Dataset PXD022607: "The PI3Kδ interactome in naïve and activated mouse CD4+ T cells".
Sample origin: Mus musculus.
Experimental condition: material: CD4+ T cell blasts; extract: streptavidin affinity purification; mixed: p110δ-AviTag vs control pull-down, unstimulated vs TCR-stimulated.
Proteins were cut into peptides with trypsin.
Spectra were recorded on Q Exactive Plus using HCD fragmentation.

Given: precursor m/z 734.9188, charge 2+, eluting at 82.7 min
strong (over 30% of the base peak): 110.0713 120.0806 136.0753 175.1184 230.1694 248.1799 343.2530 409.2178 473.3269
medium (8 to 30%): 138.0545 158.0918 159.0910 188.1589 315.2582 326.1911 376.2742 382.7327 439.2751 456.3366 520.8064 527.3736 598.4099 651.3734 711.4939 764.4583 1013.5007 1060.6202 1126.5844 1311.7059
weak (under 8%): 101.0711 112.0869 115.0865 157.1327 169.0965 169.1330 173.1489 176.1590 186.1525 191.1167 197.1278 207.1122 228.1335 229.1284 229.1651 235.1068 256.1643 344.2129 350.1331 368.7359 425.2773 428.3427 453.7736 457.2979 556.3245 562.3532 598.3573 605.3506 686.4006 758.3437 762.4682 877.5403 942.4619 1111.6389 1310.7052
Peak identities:
y1 +R: 175.1184
y3 +YA: 409.2178
y6 +YAD: 758.3437
y8 +AI: 942.4619
y9 +A: 1013.5007
y10 +I: 1126.5844
b1 +(tmt)-L: 343.2530
b2 +I: 456.3366
b3 +A: 527.3736
b4 +A: 598.4099
b5 +I: 711.4939
b8 +YAD: 1060.6202
y1-NH3: 158.0918
y2-NH3: 229.1284
a1: 315.2582
a2: 428.3427
IAA internal: 256.1643
YAD internal: 350.1331
imm. R-NH3: 112.0869
imm. Y: 136.0753
intact tag: 230.1694
Top hit: (tmt)-LIAAIYADYAR
ID confidence: 99%
Mods: a TMT 6/10/11-plex tag on the N-terminus; Precursor error: -4.0 ppm; Cleavages seen: 7 of 10; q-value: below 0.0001; Taxon: Mus musculus; Measured neutral mass: 1467.823 Da; Order not shown by the fragments: Y6-D8, Y9-A10